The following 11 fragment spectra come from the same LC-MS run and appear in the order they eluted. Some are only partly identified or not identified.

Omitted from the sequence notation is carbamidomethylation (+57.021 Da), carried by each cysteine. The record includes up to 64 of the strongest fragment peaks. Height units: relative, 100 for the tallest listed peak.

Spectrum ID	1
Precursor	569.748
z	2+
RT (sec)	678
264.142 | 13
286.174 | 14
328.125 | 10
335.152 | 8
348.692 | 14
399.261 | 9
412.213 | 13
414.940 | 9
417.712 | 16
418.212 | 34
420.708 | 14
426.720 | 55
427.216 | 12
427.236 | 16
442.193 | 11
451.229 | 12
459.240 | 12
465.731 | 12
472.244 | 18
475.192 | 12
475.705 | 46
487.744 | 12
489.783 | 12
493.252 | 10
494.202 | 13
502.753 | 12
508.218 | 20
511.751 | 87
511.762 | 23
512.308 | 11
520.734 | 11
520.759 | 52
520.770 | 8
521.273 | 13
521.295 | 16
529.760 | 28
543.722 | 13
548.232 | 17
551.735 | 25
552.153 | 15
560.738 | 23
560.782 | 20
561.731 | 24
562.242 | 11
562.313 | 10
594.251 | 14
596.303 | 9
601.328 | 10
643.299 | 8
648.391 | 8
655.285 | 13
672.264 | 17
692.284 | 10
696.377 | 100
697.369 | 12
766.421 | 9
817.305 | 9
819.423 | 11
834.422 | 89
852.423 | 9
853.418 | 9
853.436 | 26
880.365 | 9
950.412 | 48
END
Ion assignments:
348.692 → y6++
426.720 → y8-H3PO4++
442.193 → b5-H3PO4
475.705 → y8++
520.759 → precursor-H3PO4++
560.738 → precursor-H2O++
696.377 → y6
852.423 → y8-H3PO4
950.412 → y8
Putative peptide: STSS(+79.97)PSLHSR
Match confidence: probable, 90%
Mods: phosphorylation on S4
Chemical formula: C42H72N15O20P
Backbone bonds with an ion: 2 of 9
Order not shown by the fragments: S1-T2, S3-S4, P5-R10

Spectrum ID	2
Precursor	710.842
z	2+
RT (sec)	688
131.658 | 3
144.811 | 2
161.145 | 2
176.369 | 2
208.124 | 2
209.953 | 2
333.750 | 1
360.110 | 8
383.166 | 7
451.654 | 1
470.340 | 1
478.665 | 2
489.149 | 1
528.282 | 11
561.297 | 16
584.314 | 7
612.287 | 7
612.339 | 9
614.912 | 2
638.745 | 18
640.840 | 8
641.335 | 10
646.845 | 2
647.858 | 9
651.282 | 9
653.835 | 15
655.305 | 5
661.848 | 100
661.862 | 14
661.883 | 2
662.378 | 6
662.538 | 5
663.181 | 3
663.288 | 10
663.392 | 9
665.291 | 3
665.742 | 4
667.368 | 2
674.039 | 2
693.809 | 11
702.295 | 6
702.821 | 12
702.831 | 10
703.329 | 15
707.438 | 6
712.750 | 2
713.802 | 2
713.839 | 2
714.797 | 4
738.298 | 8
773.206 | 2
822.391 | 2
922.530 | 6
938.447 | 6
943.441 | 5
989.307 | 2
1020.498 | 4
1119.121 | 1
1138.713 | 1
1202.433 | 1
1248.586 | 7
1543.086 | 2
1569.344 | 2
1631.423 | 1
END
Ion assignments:
612.339 → b6
651.282 → y5
661.848 → precursor-H3PO4++
738.298 → y6
Putative peptide: NSVTPLASPEPT(+79.97)K
Match confidence: likely, 75%
Alternatives: NSVTPLAS(+79.97)PEPTK, unlikely, 10%
The site of the modification is ambiguous.

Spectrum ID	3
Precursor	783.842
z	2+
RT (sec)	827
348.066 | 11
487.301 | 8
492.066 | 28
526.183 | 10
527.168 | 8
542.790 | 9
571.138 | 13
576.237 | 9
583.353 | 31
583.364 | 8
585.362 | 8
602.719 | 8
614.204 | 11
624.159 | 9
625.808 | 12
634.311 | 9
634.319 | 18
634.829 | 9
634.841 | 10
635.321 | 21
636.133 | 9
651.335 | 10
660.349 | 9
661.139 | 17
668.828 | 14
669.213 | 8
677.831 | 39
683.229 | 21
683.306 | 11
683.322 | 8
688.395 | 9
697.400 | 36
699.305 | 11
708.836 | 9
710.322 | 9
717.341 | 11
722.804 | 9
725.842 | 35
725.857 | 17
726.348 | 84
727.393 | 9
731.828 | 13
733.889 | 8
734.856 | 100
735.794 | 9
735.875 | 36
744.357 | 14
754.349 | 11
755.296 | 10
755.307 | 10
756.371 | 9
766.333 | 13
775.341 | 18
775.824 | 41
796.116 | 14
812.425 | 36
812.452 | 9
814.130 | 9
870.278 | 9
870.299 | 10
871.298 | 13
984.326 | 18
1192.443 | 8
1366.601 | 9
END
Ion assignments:
571.138 → b5
583.353 → y5
624.159 → b6-H2O
634.319 → y12-H3PO4++
677.831 → y13-H3PO4++
683.306 → y12++
697.400 → y6
734.856 → precursor-H3PO4++
775.341 → precursor-NH3++
812.425 → y7
870.278 → b8
984.326 → b9
1192.443 → b11-NH3
Putative peptide: NSSDS(+79.97)AIDNPKPNK
Match confidence: possible, 45%
Alternatives: NSS(+79.97)DSAIDNPKPNK, possible, 40%
The site of the modification is ambiguous.

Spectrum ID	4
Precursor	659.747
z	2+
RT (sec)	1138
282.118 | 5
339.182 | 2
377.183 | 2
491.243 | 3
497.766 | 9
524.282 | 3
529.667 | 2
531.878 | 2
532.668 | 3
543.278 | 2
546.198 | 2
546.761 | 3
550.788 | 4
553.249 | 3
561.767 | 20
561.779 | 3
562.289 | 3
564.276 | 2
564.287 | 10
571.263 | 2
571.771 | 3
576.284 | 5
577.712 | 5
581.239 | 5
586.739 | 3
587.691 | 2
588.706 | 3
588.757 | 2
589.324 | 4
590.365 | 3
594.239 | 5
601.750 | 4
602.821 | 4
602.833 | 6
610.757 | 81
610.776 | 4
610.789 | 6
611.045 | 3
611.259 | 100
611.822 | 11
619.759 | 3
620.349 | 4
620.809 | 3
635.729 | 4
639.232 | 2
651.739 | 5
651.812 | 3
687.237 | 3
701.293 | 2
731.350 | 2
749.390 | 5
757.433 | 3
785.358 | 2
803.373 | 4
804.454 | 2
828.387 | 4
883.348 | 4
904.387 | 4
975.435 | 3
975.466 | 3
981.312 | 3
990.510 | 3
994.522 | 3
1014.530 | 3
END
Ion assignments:
564.276 → y4
610.757 → precursor-H3PO4++
828.387 → y6
883.348 → b7-H3PO4
981.312 → b7
Putative peptide: S(+79.97)RS(+79.97)YTPEYR
Match confidence: unlikely, 30%
Alternatives: SRSY(+79.97)T(+79.97)PEYR, unlikely, 20%; S(+79.97)RSY(+79.97)TPEYR, unlikely, 15%; SRS(+79.97)Y(+79.97)TPEYR, unlikely, 10%
The site of the modification is ambiguous.

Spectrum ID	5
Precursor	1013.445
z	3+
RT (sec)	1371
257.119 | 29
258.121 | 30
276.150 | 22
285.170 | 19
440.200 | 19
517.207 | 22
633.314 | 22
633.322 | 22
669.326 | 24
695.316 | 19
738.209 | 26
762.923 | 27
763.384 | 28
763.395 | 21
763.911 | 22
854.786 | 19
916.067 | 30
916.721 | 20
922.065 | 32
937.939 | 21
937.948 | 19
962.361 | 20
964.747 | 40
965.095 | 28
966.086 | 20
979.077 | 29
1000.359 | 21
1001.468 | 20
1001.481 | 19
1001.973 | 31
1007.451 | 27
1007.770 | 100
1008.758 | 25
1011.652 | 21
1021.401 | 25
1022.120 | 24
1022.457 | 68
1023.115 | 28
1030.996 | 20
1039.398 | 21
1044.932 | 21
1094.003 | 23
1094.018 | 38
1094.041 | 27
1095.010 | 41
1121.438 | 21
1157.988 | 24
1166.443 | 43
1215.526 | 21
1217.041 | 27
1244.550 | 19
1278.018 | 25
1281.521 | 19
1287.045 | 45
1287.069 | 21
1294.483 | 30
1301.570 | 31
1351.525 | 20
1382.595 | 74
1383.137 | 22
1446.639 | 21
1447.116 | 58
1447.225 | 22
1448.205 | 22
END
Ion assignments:
1001.468 → b18++
1001.973 → b18++ isotope
1007.451 → precursor-H2O+++
1007.770 → precursor-NH3+++
1021.401 → y16-NH3++
1094.018 → b20++
1157.988 → y18++
1215.526 → b21++
1294.483 → y10
1382.595 → b24++
1446.639 → b25++
Putative peptide: APQTAPSAQQQRPYGYEQGQY(+79.97)GNYQQ
Match confidence: possible, 55%
Alternatives: APQTAPSAQQQRPYGYEQGQYGNY(+79.97)QQ, unlikely, 30%
The site of the modification is ambiguous.

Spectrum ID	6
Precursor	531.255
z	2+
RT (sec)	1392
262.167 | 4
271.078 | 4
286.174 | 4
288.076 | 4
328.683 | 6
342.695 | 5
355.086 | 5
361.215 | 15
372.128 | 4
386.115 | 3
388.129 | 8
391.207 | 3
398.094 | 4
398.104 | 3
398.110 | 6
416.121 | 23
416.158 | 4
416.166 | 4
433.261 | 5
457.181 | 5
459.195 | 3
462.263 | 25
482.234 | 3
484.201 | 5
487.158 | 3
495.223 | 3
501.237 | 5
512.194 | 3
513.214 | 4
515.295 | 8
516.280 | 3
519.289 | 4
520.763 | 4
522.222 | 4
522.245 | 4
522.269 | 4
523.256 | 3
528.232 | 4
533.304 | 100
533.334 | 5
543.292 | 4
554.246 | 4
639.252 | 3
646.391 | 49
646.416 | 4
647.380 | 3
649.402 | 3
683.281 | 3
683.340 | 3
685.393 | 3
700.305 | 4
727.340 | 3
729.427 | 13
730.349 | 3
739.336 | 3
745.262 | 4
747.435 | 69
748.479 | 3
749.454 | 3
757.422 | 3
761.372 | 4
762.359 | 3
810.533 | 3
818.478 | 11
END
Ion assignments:
286.174 → internal-ATL
361.215 → y3
388.129 → a3
398.110 → b3-H2O
416.121 → b3
462.263 → y4
515.295 → y5-H2O
516.280 → y5-NH3
522.245 → precursor-H2O++
533.304 → y5
646.391 → y6
683.281 → b6-H2O
729.427 → y7-H2O
747.435 → y7
818.478 → y8
Putative peptide: Y(+79.97)ATLATVSR
Match confidence: confident, 99%
Mods: phosphorylation on Y1
Chemical formula: C43H73N12O17P
Backbone bonds with an ion: 6 of 8
Order not shown by the fragments: V7-R9

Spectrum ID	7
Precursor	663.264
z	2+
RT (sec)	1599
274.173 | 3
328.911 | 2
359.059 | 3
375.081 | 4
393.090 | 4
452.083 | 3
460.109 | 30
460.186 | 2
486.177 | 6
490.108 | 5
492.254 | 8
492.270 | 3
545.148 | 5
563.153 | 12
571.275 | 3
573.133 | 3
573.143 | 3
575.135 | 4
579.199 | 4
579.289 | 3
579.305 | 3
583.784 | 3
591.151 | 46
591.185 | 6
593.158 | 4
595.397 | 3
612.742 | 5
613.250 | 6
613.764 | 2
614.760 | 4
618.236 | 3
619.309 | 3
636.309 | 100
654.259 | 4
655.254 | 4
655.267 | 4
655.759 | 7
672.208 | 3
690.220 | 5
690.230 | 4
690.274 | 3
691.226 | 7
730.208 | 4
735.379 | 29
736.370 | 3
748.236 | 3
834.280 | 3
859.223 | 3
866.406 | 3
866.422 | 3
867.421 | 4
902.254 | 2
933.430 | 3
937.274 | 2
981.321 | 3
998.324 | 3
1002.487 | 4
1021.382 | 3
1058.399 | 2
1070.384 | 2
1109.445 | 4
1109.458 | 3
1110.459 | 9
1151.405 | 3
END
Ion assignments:
460.109 → b3
492.254 → y4
563.153 → a4
573.143 → b4-H2O
579.289 → y5
591.151 → b4
612.742 → y10++
636.309 → y6
654.259 → precursor-H2O++
672.208 → b5-H2O
690.220 → b5
735.379 → y7
834.280 → b7
866.422 → y8
1109.445 → y9
1151.405 → b10
Putative peptide: TDY(+79.97)MVGSYGPR
Match confidence: confident, 99%
Mods: phosphorylation on Y3
Chemical formula: C54H81N14O21PS
Backbone bonds with an ion: 8 of 10
Order not shown by the fragments: Y8-P10

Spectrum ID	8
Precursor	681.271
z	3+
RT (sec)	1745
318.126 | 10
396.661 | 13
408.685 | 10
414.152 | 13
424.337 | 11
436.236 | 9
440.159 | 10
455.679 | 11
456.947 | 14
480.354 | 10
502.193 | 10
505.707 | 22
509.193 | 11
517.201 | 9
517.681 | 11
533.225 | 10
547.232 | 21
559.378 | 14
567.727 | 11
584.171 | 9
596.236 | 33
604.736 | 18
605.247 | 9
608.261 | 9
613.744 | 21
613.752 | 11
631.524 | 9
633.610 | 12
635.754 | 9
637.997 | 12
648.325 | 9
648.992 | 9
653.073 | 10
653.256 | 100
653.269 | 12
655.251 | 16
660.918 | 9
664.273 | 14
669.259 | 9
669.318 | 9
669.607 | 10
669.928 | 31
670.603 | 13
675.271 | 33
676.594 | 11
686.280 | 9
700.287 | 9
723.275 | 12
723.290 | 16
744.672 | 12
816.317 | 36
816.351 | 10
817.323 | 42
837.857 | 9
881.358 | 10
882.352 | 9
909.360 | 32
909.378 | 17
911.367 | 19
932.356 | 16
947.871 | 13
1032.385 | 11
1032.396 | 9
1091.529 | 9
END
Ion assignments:
318.126 → y6-H2O++
440.159 → b3-H2O
505.707 → b8++
547.232 → b9-H2O++
596.236 → y5
604.736 → b10-H2O++
613.744 → b10++
653.256 → y6
675.271 → precursor-H2O+++
686.280 → b11-H2O++
723.290 → b6
816.317 → y7
909.360 → b7
1032.396 → y9
Putative peptide: Y(+79.97)TIGHAWTTDYGCSDSK
Match confidence: probable, 90%
Mods: phosphorylation on Y1
Chemical formula: C85H121N22O33PS
Backbone bonds with an ion: 6 of 16
Order not shown by the fragments: Y1-A6, T9-D10, C13-K17

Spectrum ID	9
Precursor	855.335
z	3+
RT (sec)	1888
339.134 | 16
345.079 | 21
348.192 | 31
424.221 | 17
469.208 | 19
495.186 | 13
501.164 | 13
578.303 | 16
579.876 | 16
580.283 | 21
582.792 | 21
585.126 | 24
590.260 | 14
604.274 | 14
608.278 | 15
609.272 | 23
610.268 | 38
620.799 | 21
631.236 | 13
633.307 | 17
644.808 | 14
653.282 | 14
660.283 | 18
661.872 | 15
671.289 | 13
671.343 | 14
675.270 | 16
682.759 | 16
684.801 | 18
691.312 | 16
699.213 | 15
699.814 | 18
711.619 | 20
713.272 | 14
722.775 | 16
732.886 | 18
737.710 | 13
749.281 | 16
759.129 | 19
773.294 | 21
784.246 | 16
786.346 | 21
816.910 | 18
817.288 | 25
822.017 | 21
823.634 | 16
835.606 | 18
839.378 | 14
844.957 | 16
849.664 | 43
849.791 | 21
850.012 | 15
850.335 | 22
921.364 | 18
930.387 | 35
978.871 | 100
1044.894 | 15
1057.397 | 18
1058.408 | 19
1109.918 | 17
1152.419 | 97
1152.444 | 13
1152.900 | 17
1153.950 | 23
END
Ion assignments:
348.192 → b3
580.283 → a5
590.260 → b5-H2O
608.278 → b5
653.282 → y5
849.664 → precursor-NH3+++
978.871 → y17++
1057.397 → b19++
1152.419 → y20++
Putative peptide: IFSEMPEGESAQHS(+79.97)DGESDFER
Match confidence: possible, 50%

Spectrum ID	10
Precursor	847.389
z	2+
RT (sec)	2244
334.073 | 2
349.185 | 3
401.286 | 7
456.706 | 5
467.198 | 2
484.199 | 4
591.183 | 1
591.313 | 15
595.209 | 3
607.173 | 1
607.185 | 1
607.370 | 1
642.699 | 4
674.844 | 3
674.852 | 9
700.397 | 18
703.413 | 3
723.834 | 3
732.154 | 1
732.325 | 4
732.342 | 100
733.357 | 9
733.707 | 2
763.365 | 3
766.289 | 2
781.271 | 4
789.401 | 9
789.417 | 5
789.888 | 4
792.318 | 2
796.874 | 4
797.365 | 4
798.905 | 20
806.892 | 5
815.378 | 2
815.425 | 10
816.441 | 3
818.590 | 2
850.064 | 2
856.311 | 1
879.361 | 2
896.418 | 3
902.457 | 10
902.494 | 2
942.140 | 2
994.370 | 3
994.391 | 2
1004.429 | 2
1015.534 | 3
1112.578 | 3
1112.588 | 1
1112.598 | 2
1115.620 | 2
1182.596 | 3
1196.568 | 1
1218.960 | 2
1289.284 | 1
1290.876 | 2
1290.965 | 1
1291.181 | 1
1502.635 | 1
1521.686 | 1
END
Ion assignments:
401.286 → y3
484.199 → b5-H3PO4
591.313 → y11-H3PO4++
700.397 → y6
723.834 → y13-NH3++
732.342 → y13++
792.318 → b7
796.874 → y14++
815.425 → y7
879.361 → b8
902.457 → y8
994.370 → b9
1015.534 → y9
1112.598 → y10
Putative peptide: TEPSS(+79.97)PLSDPSDIIR
Match confidence: probable, 90%
Alternatives: TEPS(+79.97)SPLSDPSDIIR, unlikely, 10%
The site of the modification is ambiguous.
Mods: phosphorylation on S5
Chemical formula: C68H113N18O30P
Backbone bonds with an ion: 8 of 14
Order not shown by the fragments: P3-S5, P10-D12, I13-R15

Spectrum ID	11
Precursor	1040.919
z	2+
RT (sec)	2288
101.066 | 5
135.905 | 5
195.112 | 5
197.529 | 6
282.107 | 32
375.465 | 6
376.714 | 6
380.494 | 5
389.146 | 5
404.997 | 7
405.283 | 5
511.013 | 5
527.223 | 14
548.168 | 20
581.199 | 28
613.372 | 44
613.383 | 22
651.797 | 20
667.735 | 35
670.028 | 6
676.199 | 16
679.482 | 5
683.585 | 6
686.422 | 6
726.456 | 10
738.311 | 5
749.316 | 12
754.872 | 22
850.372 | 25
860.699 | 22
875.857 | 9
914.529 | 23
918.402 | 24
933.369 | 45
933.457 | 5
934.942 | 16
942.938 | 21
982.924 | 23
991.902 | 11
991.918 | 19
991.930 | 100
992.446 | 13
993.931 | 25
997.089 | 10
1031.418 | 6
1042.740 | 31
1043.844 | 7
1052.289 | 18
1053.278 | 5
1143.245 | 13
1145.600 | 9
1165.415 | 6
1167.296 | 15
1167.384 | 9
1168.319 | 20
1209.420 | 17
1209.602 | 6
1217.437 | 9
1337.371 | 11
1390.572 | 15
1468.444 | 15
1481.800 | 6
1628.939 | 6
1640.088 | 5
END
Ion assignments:
527.223 → b5
613.372 → y5
676.199 → b6-H2O
726.456 → y6
914.529 → y8
933.369 → y15++
991.930 → precursor-H3PO4++
1052.289 → b8
1167.296 → b9
1337.371 → b11-H2O
1468.444 → b12
Putative peptide: SQSSHS(+79.97)Y(+79.97)DDSTLPLIDR
Match confidence: likely, 75%

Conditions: Source species: Homo sapiens. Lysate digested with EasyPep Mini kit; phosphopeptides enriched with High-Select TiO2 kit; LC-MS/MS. Proteins were cut into peptides with trypsin.